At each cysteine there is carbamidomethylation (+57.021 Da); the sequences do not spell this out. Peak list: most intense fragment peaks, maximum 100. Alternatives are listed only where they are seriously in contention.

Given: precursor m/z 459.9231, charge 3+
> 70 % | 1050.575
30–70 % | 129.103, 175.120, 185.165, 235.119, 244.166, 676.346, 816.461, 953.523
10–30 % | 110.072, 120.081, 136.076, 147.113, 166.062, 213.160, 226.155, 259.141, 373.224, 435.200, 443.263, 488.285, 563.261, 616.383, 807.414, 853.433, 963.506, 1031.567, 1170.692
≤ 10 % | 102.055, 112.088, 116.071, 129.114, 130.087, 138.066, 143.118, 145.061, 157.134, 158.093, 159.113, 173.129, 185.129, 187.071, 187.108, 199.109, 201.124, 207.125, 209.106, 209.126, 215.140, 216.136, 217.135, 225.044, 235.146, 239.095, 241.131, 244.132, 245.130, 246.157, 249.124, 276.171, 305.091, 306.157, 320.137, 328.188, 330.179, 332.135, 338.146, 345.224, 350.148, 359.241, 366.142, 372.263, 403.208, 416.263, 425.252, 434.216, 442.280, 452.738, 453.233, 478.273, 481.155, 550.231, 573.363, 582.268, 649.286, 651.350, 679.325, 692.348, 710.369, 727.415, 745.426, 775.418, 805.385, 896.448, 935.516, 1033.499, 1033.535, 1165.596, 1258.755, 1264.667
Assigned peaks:
  147.113 y1 +K
  244.166 y2 +P
  372.263 y3 +K
  616.383 y5 +PF
  745.426 y6 +E
  816.461 y7 +A
  953.523 y8 +H
  1050.575 y9 +P
  1165.596 y10 +D
  1264.667 y11 +V
  213.160 b2 +LV
  328.188 b3 +D
  129.103 y1-H2O
  130.087 y1-NH3
  226.155 y2-H2O
  727.415 y6-H2O
  935.516 y8-H2O
  185.165 a2
  207.125 PH-CO internal
  209.106 HA internal
  217.135 PF-CO internal
  235.119 PH internal
  245.130 PF internal
  276.171 FK internal
  306.157 PHA internal
  320.137 HAE-H2O internal
  338.146 HAE internal
  350.148 DPH internal
  373.224 PFK internal
  435.200 PHAE internal
  679.325 PHAEPF internal
  102.055 immonium E
  110.072 immonium H
  120.081 immonium F
Best match: LVDPHAEPFKPK (confidence 99%)
Modifications: none | Intensity explained: 63% | Bond coverage: 10 of 11 | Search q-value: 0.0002 | Protein: Signal recognition particle 54 kDa protein (SMACR_05070, A0A8S8ZRL2) | Residues: 86-97 | Species: Sordaria macrospora | Order taken from the database: P8-F9

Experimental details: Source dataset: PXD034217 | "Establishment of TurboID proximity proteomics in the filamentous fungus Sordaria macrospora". This sample is of Sordaria macrospora origin. Conditions of this sample: material: mycelium; medium: Sordaria Westergaard's medium with 50 nM biotin and 40 mg/L arginine; time: 4 days growth; treatment: biotin boost 10 µM, 30 min; extract: biotin affinity purification (Strep-Tactin). The digesting enzyme was trypsin. What were the spectra measured on? Q Exactive HF. Charge deconvolution was applied to those fragments whose charge was readable.